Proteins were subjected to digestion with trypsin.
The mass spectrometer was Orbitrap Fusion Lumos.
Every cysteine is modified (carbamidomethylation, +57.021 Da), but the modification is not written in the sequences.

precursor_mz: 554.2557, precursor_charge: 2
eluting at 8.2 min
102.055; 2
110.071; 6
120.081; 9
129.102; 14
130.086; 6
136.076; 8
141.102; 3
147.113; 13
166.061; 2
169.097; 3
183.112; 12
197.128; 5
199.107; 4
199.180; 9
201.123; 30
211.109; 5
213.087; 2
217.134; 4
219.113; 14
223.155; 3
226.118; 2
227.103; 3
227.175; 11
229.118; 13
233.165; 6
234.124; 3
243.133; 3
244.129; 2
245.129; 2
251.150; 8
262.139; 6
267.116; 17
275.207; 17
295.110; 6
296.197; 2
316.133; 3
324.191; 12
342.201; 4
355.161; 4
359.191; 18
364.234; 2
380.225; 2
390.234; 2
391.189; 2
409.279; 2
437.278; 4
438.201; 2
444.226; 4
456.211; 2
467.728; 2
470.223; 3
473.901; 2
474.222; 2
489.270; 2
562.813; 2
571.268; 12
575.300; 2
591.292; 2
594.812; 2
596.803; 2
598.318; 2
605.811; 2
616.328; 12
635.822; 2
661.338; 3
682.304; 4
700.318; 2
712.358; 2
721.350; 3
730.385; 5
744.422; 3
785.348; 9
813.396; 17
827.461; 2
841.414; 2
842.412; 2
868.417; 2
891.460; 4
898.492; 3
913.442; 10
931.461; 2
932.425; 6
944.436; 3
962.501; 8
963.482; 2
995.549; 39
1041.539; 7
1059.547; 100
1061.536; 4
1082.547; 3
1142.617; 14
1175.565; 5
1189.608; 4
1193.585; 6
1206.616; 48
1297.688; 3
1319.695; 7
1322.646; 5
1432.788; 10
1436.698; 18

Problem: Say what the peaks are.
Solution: {"imm(E)": 102.055, "y1-H2O": 129.102, "y1-NH3": 130.086, "imm(Y)": 136.076, "y1": 147.113, "y2-H2O": 244.129, "y2": 262.139, "a2": 267.116, "b2": 295.110, "y3": 359.191, "y4-H2O": 456.211, "y4": 474.222, "y5": 571.268, "y6-H2O": 682.304, "y6": 700.318, "y7": 813.396, "y8": 944.436}

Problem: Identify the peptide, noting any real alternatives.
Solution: {"YMLEPDPDK": "99%"}

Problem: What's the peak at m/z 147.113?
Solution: The ion observed at m/z 147.113 is y1. It represents the last residue (K), charge 1+.